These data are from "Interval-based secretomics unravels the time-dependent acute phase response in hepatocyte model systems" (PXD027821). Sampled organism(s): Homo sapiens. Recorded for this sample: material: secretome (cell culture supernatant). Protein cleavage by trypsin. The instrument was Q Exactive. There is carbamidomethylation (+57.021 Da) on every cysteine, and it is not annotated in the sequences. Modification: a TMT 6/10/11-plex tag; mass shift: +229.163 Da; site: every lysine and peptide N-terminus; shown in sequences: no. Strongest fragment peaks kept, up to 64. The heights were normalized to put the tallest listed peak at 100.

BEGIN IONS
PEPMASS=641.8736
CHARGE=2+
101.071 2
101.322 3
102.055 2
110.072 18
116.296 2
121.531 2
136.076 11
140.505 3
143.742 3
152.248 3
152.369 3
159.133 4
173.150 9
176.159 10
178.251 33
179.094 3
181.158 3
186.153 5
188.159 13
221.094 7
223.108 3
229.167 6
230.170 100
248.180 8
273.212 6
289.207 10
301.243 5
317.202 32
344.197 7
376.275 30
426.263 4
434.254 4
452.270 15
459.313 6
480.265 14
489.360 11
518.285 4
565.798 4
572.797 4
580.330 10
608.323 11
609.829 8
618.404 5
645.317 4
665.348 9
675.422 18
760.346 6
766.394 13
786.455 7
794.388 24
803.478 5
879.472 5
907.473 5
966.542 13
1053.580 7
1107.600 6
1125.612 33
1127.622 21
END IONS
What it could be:
1) SYQGELK, 99%
Modifications: only the fixed ones
Molecular formula: C52[13C]8H97N11[15N]2O17
Error: -0.6 ppm
Explained intensity: 56%
Bonds covered: 6 of 6
Observed mass: 1281.733 Da
Order not fixed by the main ion series: none
Peak assignments: immonium Q = 101.071; immonium E = 102.055; immonium Y = 136.076; tag ion = 230.170; a1 = 289.207; b1 = 317.202; y1 = 376.275; a2 = 452.270; b2 = 480.265; y2 = 489.360; a3 = 580.330; b3 = 608.323; y3 = 618.404; b4 = 665.348; y4 = 675.422; a5 = 766.394; y5-NH3 = 786.455; b5 = 794.388; y5 = 803.478; a6 = 879.472; b6 = 907.473; y6 = 966.542